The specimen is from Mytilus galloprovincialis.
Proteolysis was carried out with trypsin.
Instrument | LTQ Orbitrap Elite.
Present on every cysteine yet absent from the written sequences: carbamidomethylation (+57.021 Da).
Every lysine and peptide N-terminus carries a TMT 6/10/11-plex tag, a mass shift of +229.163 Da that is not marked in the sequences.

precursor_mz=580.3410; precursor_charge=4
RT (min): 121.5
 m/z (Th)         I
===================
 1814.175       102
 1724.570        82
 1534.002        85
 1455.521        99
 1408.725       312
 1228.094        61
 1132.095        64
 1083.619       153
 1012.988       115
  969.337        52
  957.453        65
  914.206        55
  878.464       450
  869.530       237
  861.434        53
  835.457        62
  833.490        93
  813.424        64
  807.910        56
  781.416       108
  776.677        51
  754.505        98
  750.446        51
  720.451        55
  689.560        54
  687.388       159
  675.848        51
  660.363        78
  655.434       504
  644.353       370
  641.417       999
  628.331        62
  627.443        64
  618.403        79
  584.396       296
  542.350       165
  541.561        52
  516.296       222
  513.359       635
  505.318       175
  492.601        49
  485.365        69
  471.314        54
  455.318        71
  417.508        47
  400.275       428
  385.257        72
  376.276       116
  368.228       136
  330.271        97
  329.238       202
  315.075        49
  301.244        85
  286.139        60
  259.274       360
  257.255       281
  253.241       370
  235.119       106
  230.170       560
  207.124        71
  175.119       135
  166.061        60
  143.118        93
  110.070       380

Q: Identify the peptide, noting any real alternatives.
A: VALAGIDVDKPHQMPLR
Confidence: 0.99

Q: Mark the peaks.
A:
b5 641.42
b3 513.36
cleaved tag 230.17
y7 878.46
b2 400.28
imm H 110.07
y5 644.35
b4 584.40
b7 869.53
y4 516.30
b1 329.24
int(DVDK) 687.39
b9 1083.62
y3-NH3 368.23
y1 175.12
y6 781.42
int(PH) 235.12
b6 754.51
a1 301.24
y3 385.26
int(PH-CO) 207.12
int(KP) 455.32
a3 485.37
int(GID) 286.14
y7-NH3 861.43

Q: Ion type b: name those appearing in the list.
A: b1, b2, b3, b4, b5, b6, b7 and b9.

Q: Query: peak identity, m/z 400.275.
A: m/z 400.275 represents b2, namely the first 2 residues (VA), charge 1+.

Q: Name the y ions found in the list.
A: y1, y3, y4, y5, y6 and y7.